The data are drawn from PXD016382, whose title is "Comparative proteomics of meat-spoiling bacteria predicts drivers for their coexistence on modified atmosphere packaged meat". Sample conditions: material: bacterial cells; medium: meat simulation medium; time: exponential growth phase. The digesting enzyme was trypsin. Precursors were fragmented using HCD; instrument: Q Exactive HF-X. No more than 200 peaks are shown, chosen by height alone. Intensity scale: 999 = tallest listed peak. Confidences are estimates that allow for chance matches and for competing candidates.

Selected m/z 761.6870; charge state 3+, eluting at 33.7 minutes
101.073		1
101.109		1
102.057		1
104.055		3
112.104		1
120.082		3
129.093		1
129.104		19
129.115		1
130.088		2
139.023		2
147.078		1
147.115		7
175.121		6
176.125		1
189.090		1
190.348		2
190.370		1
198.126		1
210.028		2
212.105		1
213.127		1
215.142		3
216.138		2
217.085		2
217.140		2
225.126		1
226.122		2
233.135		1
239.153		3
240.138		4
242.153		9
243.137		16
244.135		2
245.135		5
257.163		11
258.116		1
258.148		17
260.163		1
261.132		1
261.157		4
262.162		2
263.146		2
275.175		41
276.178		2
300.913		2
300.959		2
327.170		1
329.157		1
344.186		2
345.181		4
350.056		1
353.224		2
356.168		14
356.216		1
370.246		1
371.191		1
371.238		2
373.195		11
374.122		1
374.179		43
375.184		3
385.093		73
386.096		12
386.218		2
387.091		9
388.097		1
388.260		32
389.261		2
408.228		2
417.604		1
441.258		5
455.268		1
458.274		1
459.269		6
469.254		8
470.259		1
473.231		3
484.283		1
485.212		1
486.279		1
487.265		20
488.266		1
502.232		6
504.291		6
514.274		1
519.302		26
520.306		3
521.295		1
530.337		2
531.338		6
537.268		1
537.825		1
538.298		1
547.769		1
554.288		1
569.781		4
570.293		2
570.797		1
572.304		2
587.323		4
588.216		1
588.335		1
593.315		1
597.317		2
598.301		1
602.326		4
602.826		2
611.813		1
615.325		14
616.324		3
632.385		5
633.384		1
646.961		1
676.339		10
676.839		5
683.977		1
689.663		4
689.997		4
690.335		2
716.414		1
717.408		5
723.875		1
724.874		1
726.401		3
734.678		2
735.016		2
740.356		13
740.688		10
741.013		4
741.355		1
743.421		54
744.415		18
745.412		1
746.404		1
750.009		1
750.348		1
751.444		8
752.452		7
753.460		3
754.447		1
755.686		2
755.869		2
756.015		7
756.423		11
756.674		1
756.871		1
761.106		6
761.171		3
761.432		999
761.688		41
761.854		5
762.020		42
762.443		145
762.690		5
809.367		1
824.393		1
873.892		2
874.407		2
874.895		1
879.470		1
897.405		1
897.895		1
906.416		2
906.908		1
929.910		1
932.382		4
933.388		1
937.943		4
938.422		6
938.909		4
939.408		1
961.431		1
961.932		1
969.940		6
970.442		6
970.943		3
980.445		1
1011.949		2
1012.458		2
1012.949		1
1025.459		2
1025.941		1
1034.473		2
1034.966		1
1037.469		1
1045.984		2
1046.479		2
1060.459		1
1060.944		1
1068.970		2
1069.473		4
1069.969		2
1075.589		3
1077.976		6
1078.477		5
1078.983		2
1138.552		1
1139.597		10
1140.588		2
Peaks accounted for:
147.115	y1 +K
261.157	y2 +N
408.228	y3 +F
537.268	y4 +E
824.393	y7 +SAE
611.813	y10^2 +REL
676.339	y11^2 +E
969.940	y16^2
646.961	y16^3
1034.473	y17^2 +E
1077.976	y18^2 +S
216.138	b2 +KS
345.181	b3 +E
932.382	b8
809.367	b14^2
873.892	b15^2 +E
938.422	b16^2 +E
1011.949	b17^2 +F
1068.970	b18^2 +N
129.104	y1-H2O
130.088	y1-NH3
244.135	y2-NH3
937.943	y16-CH4SO^2
961.431	y16-NH3^2
1025.459	y17-H2O^2
1025.941	y17-NH3^2
1045.984	y18-CH4SO^2
1069.473	y18-NH3^2
198.126	b2-H2O
327.170	b3-H2O
929.910	b16-NH3^2
1060.459	b18-NH3^2
101.109	a1
740.356	parent-CH4SO^3
755.686	parent-H2O^3
756.015	parent-NH3^3
761.688	parent^3
102.057	Imm-E
104.055	Imm-M
120.082	Imm-F
129.115	Imm-R
676.839	y11^2 iso1
740.688	parent-CH4SO^3 iso1
762.020	parent^3 iso1
933.388	b8 iso1
961.932	y16-NH3^2 iso1
970.442	y16^2 iso1
970.943	y16^2 iso2
1012.458	b17^2 iso1
1034.966	y17^2 iso1
1046.479	y18-CH4SO^2 iso1
1069.969	y18-NH3^2 iso1
1078.477	y18^2 iso1
1078.983	y18^2 iso2
Candidates, best first:
- KSEPNM(ox)NDERELSAEEFNK (prob. 90%)
Mods: oxidation on M6 | Matched intensity: 12% | Backbone bonds with an ion: 11 of 18 | Neutral mass: 2282.039 Da | Residues the ladder does not order: P4-D8, R10-L12, S13-A14